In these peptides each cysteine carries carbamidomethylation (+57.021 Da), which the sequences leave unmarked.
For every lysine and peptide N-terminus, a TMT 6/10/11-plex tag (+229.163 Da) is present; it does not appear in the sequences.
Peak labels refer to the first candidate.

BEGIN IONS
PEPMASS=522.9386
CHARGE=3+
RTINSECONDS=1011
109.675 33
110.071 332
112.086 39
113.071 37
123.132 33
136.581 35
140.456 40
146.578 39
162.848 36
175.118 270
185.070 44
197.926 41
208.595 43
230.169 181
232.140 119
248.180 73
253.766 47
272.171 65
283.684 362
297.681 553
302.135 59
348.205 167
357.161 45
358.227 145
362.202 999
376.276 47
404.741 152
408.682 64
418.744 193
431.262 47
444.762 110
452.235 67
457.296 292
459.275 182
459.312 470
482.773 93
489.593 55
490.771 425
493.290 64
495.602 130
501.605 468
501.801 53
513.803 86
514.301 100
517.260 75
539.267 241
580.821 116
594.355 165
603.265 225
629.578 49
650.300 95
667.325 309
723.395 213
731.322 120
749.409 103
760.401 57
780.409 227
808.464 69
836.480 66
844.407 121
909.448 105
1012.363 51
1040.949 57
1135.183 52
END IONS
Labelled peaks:
175.118,y1+ +R
232.140,y2+ +G
603.265,y5+ +SHM(ox)
302.135,y5++
731.322,y6+ +Q
844.407,y7+ +I
358.227,b1+ +Q
457.296,b2+ +V
594.355,b3+ +H
297.681,b3++
723.395,b4+ +E
362.202,b4++
836.480,b5+ +I
418.744,b5++
482.773,b6++ +Q
452.235,y4-CH4SO+
539.267,y5-CH4SO+
667.325,y6-CH4SO+
357.161,y6-H2O++
780.409,y7-CH4SO+
909.448,y8-CH4SO+
501.605,precursor-CH4SO+++
517.260,precursor-NH3+++
110.071,Imm-H
112.086,Imm-R-NH3
230.169,cleaved tag
What it could be: {"QVHEIQSHM(ox)GR": "99%"}
Monoisotopic mass: 1565.7935 Da; Intensity explained: 61%; Cleavages seen: 8 of 10; Source protein: Golgi SNAP receptor complex member 2 (GOSR2, A0ABI7XWC0); Taxon: Felis catus; Observed mass: 1565.794 Da

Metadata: The biological material was derived from Felis catus. Conditions of this sample: material: kidney cortex. For digestion, trypsin was used. Instrument: Orbitrap Fusion Lumos.